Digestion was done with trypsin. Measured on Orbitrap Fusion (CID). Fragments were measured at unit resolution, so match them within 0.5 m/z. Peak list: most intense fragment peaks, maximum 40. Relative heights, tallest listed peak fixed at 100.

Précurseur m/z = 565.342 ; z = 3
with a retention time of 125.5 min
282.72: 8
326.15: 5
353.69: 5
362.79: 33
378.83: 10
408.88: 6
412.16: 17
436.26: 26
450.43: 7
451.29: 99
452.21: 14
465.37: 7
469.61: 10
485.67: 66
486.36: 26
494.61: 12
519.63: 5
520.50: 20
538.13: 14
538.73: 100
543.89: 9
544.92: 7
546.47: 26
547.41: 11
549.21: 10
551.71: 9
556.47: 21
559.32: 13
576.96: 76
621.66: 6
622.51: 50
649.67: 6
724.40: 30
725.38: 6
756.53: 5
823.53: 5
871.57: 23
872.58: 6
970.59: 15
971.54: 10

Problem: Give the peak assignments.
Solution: 451.29 y1 +K[TMTpro], 282.72 y2^2+ +I, 724.40 y3 +C[Carbamidomethyl], 362.79 y3^2+, 823.53 y4 +V, 412.16 y4^2+, 469.61 y5^2+ +D, 756.53 b4, 378.83 b4^2+, 871.57 b5 +D, 436.26 b5^2+, 970.59 b6 +V, 485.67 b6^2+, 622.51 b8^2+ +C[Carbamidomethyl]I, 546.47 b2 or y2-H2O, 559.32 precursor-H2O^3+, 452.21 y1 isotope, 725.38 y3 isotope, 872.58 b5 isotope, 971.54 b6 isotope

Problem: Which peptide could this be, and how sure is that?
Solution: [TMTpro]-IQPLDVC[Carbamidomethyl]IK[TMTpro]
Est. probability: 0.99

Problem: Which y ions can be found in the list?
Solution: y1, y2, y3, y4 and y5.

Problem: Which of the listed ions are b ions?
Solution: b4, b5, b6 and b8.

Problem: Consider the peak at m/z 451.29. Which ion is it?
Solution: The signal at m/z 451.29 corresponds to y1, namely the last residue (K), charge 1+.

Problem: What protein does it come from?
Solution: Pogo transposable element with ZNF domain (POGZ, Q7Z3K3), residues 1261 to 1269.